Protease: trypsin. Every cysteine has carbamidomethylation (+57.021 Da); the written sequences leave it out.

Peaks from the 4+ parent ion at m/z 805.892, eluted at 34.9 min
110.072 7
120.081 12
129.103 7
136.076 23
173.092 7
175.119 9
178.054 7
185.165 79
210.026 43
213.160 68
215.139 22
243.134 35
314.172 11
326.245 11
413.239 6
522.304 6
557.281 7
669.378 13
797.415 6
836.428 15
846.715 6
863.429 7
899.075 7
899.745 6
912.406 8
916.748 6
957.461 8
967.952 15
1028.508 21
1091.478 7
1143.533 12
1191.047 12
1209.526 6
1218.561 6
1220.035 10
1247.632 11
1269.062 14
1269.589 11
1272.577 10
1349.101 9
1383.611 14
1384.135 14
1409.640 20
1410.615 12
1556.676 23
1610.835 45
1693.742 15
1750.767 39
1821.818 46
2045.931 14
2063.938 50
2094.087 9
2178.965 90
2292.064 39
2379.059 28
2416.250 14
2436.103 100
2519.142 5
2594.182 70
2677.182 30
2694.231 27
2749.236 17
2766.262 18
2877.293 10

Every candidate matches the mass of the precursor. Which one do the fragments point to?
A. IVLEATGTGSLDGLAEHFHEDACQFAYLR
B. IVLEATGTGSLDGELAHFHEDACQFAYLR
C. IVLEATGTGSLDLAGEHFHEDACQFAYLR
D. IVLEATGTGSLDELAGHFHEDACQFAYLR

Option D.

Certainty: very strong, 99%
Annotated peaks: y1 175.119 | y4 522.304 | y5 669.378 | y6 797.415 | y7 957.461 | y8 1028.508 | y9 1143.533 | y10 1272.577 | y11 1409.640 | y12 1556.676 | y13 1693.742 | y14 1750.767 | y15 1821.818 | y16++ 967.952 | y17 2063.938 | y18 2178.965 | y19 2292.064 | y20 2379.059 | y21 2436.103 | y21++ 1218.561 | y22++ 1269.062 | y23 2594.182 | y24+++ 899.075 | y25 2766.262 | y25++ 1383.611 | b2 213.160 | b3 326.245 | y17-H2O 2045.931 | y22-H2O 2519.142 | y24-H2O 2677.182 | y25-NH3 2749.236 | y26-H2O 2877.293 | a2 185.165 | AT internal 173.092 | LE-CO internal 215.139 | LE internal 243.134 | LEA internal 314.172 | VLEA internal 413.239 | immonium H 110.072 | immonium F 120.081 | immonium Y 136.076